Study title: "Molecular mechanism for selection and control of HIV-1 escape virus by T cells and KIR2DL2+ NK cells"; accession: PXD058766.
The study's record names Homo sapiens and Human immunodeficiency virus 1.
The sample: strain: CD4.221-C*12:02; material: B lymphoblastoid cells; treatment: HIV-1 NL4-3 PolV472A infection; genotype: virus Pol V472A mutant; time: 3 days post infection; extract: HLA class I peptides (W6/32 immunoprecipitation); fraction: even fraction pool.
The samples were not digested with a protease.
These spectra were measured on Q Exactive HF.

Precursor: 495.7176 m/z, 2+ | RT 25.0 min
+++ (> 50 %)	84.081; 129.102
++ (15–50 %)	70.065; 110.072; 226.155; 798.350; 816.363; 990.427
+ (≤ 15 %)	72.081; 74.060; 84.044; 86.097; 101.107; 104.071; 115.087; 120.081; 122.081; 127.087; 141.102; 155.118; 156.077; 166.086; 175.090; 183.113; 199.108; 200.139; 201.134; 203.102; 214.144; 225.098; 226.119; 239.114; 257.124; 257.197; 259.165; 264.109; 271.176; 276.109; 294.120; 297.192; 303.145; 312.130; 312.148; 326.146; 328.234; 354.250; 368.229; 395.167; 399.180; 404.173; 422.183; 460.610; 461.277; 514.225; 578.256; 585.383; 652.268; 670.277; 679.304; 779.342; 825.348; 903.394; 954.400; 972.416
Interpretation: SSHTSSTHF (confidence 99%)
Precursor error: +0.4 ppm
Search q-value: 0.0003
Taxon: Homo sapiens
Residues whose order the peaks leave open: S5-T7
Interpreted peaks: 74.060 -> imm T; 110.072 -> imm H; 120.081 -> imm F; 166.086 -> y(1); 303.145 -> y(2); 312.130 -> b(3); 326.146 -> int(SHT); 395.167 -> b(4)-H2O; 404.173 -> b(8)-H2O^2; 578.256 -> y(5); 670.277 -> b(7)-H2O; 679.304 -> y(6); 798.350 -> y(7)-H2O; 816.363 -> y(7); 825.348 -> b(8); 903.394 -> y(8); 990.427 -> parent